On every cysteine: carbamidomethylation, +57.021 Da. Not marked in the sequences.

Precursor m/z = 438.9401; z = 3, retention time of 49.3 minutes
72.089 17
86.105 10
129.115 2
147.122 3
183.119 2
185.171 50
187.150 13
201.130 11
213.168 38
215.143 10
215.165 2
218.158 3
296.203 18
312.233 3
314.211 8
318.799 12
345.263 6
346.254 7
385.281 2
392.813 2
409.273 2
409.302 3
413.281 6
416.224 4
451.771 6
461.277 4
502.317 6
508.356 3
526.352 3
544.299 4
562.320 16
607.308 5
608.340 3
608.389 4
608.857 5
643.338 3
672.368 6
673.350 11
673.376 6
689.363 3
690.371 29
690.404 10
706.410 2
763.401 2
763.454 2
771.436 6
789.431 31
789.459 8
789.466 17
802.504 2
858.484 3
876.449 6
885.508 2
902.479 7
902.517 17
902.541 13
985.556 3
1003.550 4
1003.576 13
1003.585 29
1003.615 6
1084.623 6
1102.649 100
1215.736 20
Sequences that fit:
* VLVTLVQTDKAK | 0.99
Monoisotopic mass: 1313.7919 Da
Matched intensity: 66%
Bonds covered: 10 of 11
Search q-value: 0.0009
Protein: TEP1-F (Mug2_1, A0A6A4VBF0)
Species: Amphibalanus amphitrite
Order not fixed by the main ion series: A11-K12
Annotated peaks:
* 185.171 = a2
* 187.150 = TL-CO internal
* 201.130 = y2-NH3
* 213.168 = b2
* 215.143 = TL internal
* 218.158 = y2
* 296.203 = LVT-H2O internal
* 312.233 = b3
* 314.211 = LVT internal
* 346.254 = y3
* 385.281 = a4
* 413.281 = b4
* 416.224 = TDKA internal
* 451.771 = y8^2
* 461.277 = y4
* 502.317 = y9^2
* 508.356 = b5-H2O
* 526.352 = b5
* 544.299 = y5-H2O
* 562.320 = y5
* 608.389 = y11^2
* 672.368 = y6-H2O
* 673.350 = y6-NH3
* 690.371 = y6
* 771.436 = y7-H2O
* 789.459 = y7
* 885.508 = y8-NH3
* 902.541 = y8
* 985.556 = y9-H2O
* 1003.576 = y9
* 1084.623 = y10-H2O
* 1102.649 = y10
* 1215.736 = y11

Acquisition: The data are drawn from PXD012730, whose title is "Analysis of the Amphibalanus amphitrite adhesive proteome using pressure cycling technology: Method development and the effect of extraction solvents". This one is from Amphibalanus amphitrite. Recorded for this sample: material: adhesive (gummy glue). Protein digestion was performed with trypsin. Mass spectrometer: TripleTOF 5600.